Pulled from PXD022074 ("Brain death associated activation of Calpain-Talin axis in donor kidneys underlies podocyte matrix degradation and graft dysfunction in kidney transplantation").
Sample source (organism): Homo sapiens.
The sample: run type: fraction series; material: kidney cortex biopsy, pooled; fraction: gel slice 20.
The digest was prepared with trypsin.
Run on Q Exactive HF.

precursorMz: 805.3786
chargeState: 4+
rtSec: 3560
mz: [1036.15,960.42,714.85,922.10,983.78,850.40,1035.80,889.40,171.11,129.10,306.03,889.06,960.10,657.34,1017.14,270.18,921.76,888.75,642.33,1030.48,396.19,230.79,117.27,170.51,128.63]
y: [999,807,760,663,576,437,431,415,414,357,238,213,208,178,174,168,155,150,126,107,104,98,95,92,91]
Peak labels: b2 = 171.11; b3 = 270.18; y10(2+) = 657.34; y11(2+) = 714.85; y14(2+) = 850.40; y22(3+) = 888.75; y23(3+) = 921.76; y24(3+) = 960.10; y25(3+) = 983.78; y17(2+) = 1030.48; y27(3+) = 1035.80
Matches:
  IGVADVDMSRDSC(+57.02)IGVDDRSWVFTYAQR	90%
Mods: carbamidomethylation on C13
Formula: C137H212N40O46S2
Explained intensity: 44%
Cleavages seen: 10 of 27
Protein: SPRY domain-containing protein 4 (SPRYD4, Q8WW59)
Residues: 102-129
Precursor neutral mass: 3217.485 Da